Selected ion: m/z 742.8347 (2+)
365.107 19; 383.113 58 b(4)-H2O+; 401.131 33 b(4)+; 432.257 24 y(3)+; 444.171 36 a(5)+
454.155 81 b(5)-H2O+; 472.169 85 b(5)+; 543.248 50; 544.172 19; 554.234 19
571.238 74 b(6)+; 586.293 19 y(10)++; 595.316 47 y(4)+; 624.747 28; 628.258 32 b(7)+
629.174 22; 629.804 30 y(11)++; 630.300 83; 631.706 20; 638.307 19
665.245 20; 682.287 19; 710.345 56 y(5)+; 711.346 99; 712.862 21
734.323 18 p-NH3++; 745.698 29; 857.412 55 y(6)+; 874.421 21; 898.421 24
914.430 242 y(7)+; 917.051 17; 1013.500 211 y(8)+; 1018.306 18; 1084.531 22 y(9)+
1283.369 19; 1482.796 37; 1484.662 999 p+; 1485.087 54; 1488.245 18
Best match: [Gln->pyro-Glu]-QDSSAVGFDYKER
Confidence in the match: 0.99
Modifications: cyclisation to pyroglutamate on the N-terminus
Chemical formula: C64H93N17O24
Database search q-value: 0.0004

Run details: Organism: Mus musculus. The sample: strain: C2C12; material: myoblast cells; treatment: mVenus antibody immunoprecipitation; time: 48 hours after transfection; medium: DMEM with 10% fetal bovine serum. Peptides were produced with trypsin as the protease. Instrument: timsTOF Pro.